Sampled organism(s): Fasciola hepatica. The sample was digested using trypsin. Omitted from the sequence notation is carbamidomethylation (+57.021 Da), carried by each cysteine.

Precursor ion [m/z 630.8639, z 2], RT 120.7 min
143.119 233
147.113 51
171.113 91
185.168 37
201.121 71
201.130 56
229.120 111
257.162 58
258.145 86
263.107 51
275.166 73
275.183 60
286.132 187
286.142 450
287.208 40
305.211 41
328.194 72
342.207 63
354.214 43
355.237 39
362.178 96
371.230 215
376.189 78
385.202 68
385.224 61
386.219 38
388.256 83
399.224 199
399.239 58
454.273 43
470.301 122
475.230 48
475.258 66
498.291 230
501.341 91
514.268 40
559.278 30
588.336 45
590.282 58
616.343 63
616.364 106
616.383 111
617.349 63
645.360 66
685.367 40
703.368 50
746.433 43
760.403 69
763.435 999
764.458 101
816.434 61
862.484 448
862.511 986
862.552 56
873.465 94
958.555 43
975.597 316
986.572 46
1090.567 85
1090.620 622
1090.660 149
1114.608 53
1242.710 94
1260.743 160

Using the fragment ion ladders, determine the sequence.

The precursor ion (m/z 630.8639, charge 2+) has a neutral mass of 1259.713 Da.

y ladder as read from the C-terminus, with water plus a proton (19.018) as the base:
y1 147.113: +128.095 = K
y2 275.166: +128.053 = Q
y3 388.256: +113.090 = L/I
y4 501.341: +113.085 = L/I
y5 616.364: +115.023 = D
y6 763.435: +147.071 = F
y7 862.511: +99.076 = V
y8 975.597: +113.086 = L/I
y9 1090.620: +115.023 = D
Delta mass, final y ion to intact peptide (MH+): 170.10 = perhaps A + V, or G + L/I (order unknown)

b ladder (N-terminus first), start = proton (1.007):
b2 171.113: +170.106 = perhaps A + V, or G + L/I (order unknown)
b3 286.142: +115.029 = D
b4 399.224: +113.082 = L/I
b5 498.291: +99.067 = V
b6 645.360: +147.069 = F
b7 760.403: +115.043 = D
b9 986.572: +226.169 = tentatively L/I + L/I
The whole peptide (MH+ - H2O) lies 256.14 above the last b ion, matching perhaps K + Q (order unknown)

Together the steps give {170.106}DLVFDLLQK, with each open stretch written as its mass. Each L may be isoleucine.

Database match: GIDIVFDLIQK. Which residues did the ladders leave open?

170.106: GI, 170.106 by calculation
Calculated mass 1259.713 Da; observed 1259.713 Da.

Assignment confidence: near certain, 99%
Peaks accounted for: 147.11: y1 | 275.17: y2 | 388.26: y3 | 501.34: y4 | 616.36: y5 | 763.44: y6 | 862.51: y7 | 975.60: y8 | 1090.62: y9 | 171.11: b2 | 286.14: b3 | 399.22: b4 | 498.29: b5 | 645.36: b6 | 760.40: b7 | 873.47: b8 | 986.57: b9 | 1114.61: b10 | 257.16: y2-H2O | 371.23: y3-NH3 | 958.56: y8-NH3 | 143.12: a2 | 258.15: a3 | 470.30: a5 | 229.12: internal-ID | 355.24: internal-LIQ | 376.19: internal-FDL | 475.26: internal-DIVF